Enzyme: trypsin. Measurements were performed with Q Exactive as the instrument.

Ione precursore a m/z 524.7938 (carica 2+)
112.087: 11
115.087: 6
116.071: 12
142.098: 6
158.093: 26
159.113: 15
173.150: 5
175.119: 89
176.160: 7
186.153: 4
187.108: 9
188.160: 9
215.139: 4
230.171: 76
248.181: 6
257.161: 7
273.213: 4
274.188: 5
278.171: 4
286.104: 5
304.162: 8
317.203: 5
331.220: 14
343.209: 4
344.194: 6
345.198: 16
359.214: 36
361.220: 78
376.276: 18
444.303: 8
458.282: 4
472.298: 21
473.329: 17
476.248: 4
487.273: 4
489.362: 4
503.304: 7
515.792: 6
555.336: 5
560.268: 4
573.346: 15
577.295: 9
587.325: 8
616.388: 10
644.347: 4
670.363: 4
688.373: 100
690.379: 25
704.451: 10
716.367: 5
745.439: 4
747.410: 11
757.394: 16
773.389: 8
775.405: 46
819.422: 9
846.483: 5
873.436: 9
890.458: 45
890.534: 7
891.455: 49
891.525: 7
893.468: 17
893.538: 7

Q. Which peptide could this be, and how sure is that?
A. (tmt)-EITDSVR
Certainty: 99%

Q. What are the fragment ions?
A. 688.373 b4 | 175.119 y1 | 361.220 y3 | 230.171 whole tag | 775.405 b5 | 359.214 b1 | 158.093 y1-NH3 | 690.379 y6 | 472.298 b2 | 757.394 b5-H2O | 159.113 int. SV-CO | 573.346 b3 | 331.220 a1 | 112.087 imm. R-NH3 | 747.410 a5 | 187.108 int. SV | 577.295 y5 | 444.303 a2 | 257.161 y2-NH3 | 515.792 precursor-H2O^2 | 344.194 y3-NH3 | 274.188 y2 | 555.336 b3-H2O | 670.363 b4-H2O | 476.248 y4 | 560.268 y5-NH3 | 215.139 int. IT | 343.209 y3-H2O